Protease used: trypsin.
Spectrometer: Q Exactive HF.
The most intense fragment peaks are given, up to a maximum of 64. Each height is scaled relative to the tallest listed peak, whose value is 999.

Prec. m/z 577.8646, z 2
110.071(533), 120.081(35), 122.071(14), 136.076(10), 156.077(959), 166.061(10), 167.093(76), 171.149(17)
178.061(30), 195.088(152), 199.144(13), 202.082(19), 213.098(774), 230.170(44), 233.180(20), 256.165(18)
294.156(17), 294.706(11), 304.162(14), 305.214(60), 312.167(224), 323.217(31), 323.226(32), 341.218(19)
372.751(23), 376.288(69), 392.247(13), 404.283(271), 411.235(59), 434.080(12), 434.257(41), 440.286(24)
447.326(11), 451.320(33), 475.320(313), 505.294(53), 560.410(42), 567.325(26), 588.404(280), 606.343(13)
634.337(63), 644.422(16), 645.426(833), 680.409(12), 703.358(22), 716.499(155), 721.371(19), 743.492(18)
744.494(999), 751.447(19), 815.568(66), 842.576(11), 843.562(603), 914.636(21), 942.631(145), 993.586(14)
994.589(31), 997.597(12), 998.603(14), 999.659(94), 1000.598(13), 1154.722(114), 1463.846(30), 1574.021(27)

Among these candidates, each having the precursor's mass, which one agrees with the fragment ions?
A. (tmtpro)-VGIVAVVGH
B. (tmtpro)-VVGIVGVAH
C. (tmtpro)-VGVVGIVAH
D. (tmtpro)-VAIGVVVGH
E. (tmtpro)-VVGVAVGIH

D, namely (tmtpro)-VAIGVVVGH.

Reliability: 99%
Ions assigned: imm(H) at 110.071, y1 at 156.077, VV-CO internal at 171.149, y2-H2O at 195.088, VV internal at 199.144, y2 at 213.098, GVV internal at 256.165, y3-H2O at 294.156, cleaved tag at 305.214, y3 at 312.167, AIGV internal at 341.218, a1 at 376.288, b1 at 404.283, y4 at 411.235, a2 at 447.326, b2 at 475.320, a3 at 560.410, y6 at 567.325, b3 at 588.404, b4 at 645.426, y7 at 680.409, a5 at 716.499, b5 at 744.494, y8 at 751.447, a6 at 815.568, b6 at 843.562, a7 at 914.636, b7 at 942.631, b8 at 999.659, p at 1154.722